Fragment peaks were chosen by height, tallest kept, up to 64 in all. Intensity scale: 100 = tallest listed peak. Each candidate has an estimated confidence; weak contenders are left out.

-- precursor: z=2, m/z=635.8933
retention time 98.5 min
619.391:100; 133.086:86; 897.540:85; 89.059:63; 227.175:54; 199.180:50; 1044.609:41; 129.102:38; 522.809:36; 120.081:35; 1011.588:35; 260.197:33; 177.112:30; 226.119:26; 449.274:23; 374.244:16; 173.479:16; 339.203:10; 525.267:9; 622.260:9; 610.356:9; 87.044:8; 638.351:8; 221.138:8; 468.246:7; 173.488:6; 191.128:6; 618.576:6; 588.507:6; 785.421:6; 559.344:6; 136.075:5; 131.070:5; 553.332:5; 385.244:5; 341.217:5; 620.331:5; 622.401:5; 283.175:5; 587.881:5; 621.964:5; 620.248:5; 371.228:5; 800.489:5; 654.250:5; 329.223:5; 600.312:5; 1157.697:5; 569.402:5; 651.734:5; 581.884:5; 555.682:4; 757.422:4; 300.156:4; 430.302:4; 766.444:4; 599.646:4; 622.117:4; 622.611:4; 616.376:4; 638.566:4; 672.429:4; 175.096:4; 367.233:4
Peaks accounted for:
- 897.540: y8
- 227.175: b2
- 199.180: a2
- 1044.609: y9
- 522.809: y9^2
- 120.081: immonium F
- 1011.588: b9
- 260.197: y2
- 226.119: int(PQ)
- 449.274: y8^2
- 374.244: b3
- 339.203: int(PQI)
- 525.267: int(PQIEG)
- 638.351: int(PQIEGI)
- 468.246: int(PQIE)
- 559.344: y5
- 800.489: y7
- 1157.697: y10
- 300.156: int(IEG)
- 430.302: y4
- 672.429: y6
Call: LLFPQIEGIKI - high
Modified residues: none; Formula: C62H103N13O15; Monoisotopic mass: 1269.7697 Da; Error: +1.9 ppm; Explained intensity: 48%; Bonds covered: 8 of 10; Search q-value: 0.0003; Protein match: F-box only protein 22 (FBXO22, Q8NEZ5); Taxon: Homo sapiens; Measured neutral mass: 1269.772 Da

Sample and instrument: The origin of the sample is Homo sapiens. Recorded for this sample: run type: fraction series; strain: SK-N-MC expressing HLA-A*02:01; material: cells; health: Ewing sarcoma; treatment: interferon gamma; dose: 100 IU/mL; time: 24 h; extract: HLA class I peptides (bb7.2 immunoprecipitation); fraction: 4. Protease treatment was omitted before the peptides were measured. Instrument used: Orbitrap Fusion. Fragmentation used: HCD.